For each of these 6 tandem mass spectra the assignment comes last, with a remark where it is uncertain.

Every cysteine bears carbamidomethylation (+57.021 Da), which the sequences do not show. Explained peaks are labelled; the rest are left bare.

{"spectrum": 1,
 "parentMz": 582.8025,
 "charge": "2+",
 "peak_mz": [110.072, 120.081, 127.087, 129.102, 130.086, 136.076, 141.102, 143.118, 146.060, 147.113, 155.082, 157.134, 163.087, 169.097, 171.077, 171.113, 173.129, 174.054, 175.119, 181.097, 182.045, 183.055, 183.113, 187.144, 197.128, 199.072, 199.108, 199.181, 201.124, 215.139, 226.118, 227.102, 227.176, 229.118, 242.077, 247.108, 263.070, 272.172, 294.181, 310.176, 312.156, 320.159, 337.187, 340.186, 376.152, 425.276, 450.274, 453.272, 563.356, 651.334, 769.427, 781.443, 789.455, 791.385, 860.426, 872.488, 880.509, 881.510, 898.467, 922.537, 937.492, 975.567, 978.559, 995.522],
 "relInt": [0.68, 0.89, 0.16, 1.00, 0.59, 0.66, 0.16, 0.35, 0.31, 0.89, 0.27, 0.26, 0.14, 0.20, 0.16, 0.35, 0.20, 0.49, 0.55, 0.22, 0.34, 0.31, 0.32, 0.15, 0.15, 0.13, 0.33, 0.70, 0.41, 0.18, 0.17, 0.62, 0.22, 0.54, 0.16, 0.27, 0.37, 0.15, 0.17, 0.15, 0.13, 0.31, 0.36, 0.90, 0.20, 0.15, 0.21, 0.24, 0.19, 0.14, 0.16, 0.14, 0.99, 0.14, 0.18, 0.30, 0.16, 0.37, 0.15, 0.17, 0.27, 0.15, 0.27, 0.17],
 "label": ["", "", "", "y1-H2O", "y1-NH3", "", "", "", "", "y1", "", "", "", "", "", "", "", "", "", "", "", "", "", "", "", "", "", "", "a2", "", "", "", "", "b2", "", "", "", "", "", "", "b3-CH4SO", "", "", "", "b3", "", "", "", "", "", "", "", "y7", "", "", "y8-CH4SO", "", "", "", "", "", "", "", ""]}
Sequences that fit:
  DLM(+15.99)MVAIEVK - 0.25
  another sequence or form - 0.75

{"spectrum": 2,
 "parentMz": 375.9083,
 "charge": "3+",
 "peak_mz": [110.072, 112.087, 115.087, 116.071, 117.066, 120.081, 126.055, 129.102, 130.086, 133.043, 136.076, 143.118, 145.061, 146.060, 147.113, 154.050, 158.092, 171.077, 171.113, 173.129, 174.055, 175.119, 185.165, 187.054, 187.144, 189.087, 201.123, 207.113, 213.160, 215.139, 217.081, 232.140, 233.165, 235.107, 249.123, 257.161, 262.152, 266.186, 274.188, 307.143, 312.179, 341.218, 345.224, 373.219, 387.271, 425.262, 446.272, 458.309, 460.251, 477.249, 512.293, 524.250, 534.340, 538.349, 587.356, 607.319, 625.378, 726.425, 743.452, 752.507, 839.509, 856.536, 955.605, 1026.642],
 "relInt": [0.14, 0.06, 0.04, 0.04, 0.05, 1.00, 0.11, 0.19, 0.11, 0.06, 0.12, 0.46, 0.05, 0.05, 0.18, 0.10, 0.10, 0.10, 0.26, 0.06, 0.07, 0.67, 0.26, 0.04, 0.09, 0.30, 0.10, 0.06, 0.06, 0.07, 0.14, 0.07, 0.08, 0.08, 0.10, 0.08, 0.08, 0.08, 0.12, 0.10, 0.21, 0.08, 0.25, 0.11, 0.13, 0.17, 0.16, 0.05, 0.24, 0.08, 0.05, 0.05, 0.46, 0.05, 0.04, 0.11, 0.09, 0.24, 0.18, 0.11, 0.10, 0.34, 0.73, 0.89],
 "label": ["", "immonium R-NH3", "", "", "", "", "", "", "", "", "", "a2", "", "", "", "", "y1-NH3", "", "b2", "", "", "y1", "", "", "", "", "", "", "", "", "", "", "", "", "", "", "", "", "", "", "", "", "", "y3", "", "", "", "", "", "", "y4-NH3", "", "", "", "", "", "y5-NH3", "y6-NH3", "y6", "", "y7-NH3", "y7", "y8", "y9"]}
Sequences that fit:
  VAVITLRPTR - 0.95
Precursor error: +0.1 ppm

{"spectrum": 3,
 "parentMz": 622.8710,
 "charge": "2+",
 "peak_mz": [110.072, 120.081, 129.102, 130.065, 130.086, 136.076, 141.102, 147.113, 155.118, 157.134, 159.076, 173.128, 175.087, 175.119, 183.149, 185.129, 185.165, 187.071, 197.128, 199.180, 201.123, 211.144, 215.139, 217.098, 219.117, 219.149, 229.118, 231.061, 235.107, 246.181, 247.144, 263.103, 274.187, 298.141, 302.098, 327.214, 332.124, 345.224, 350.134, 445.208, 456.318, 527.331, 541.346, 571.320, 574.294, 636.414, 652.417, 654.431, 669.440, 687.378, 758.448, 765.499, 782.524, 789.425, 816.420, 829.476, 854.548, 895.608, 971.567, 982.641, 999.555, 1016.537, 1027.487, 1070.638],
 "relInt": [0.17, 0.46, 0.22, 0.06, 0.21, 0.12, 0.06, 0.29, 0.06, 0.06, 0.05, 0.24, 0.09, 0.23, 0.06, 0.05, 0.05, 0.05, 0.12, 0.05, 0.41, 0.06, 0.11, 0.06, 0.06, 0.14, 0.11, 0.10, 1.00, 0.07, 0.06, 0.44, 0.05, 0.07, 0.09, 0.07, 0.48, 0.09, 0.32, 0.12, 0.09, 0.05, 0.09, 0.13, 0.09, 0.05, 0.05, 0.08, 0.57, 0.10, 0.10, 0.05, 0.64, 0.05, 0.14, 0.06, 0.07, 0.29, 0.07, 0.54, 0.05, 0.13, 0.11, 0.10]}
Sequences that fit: no peptide assigned

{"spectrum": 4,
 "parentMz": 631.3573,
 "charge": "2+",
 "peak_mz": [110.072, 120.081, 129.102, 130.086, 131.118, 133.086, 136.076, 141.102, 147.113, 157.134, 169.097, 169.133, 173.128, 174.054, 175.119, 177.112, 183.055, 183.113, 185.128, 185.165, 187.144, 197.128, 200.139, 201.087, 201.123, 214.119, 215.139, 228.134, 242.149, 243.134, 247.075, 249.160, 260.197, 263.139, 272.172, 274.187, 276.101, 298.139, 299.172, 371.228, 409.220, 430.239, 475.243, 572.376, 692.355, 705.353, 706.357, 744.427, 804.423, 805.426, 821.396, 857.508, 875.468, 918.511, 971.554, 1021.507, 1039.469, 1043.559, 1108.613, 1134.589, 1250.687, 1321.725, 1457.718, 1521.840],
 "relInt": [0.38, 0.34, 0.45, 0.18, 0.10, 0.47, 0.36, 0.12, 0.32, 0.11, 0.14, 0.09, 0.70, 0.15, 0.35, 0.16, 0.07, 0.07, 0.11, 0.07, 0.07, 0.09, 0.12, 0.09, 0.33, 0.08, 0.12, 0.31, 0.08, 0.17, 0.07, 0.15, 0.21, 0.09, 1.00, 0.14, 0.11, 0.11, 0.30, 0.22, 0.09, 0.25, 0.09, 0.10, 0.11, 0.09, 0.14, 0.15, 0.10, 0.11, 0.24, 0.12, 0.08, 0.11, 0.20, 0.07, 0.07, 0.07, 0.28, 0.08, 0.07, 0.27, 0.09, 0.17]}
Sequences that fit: unknown

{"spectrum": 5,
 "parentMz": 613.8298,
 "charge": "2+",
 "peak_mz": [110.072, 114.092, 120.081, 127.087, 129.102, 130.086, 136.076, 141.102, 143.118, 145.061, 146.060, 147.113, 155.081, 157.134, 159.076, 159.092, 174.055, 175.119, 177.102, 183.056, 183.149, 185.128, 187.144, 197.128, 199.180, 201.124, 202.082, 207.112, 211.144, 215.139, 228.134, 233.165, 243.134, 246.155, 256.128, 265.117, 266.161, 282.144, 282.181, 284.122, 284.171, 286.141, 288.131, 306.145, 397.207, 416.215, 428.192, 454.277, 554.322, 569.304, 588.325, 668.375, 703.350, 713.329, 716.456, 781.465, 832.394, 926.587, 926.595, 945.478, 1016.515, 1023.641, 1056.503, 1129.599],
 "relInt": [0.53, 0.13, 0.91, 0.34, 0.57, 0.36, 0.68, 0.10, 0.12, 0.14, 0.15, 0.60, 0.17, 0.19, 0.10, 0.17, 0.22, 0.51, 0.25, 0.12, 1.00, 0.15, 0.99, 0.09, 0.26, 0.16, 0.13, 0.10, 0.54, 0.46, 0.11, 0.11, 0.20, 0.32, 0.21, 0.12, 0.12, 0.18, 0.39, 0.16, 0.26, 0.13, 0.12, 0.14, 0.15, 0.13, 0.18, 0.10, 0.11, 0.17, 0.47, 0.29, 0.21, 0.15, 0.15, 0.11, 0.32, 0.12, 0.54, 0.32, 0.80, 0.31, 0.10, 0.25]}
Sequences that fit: no reliable match

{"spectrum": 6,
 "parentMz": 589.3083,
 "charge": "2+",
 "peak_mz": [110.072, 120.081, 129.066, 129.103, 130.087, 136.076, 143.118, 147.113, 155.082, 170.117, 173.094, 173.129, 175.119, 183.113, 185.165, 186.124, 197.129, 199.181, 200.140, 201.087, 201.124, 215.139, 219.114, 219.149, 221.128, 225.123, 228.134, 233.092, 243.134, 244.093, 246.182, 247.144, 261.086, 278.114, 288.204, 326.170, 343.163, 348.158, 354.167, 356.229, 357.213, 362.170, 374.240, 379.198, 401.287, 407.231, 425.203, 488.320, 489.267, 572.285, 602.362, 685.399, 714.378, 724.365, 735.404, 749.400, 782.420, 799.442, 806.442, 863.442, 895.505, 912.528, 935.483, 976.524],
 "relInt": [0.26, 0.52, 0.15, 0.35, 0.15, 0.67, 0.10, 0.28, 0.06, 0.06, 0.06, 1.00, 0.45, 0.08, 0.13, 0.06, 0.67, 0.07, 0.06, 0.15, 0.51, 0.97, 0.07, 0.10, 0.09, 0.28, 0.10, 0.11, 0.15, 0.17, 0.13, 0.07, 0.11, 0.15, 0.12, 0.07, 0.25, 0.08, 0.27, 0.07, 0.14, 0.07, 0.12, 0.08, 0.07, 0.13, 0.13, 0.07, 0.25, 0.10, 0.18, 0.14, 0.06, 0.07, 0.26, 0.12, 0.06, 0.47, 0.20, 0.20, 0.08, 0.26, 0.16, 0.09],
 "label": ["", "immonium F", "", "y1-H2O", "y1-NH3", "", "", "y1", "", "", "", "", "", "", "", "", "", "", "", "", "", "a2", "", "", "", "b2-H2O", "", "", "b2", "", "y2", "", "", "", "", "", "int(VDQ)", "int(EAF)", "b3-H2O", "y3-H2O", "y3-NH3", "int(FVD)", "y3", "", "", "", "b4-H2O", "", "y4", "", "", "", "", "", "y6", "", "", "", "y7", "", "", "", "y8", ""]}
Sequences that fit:
  EIEAFVDQVK - 0.99
Precursor error: -0.5 ppm
From protein: FAD synthase (LOC118281117, A0A9R0EZK4)
Species: Spodoptera frugiperda

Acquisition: Species in the dataset: Spodoptera frugiperda and Trichoplusia ni. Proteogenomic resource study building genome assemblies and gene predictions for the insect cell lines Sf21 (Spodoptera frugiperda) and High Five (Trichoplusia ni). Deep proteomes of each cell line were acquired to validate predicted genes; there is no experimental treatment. Protease: trypsin. These are deconvoluted peaks, so an ion of higher charge, the precursor included, can appear at its 1+ m/z.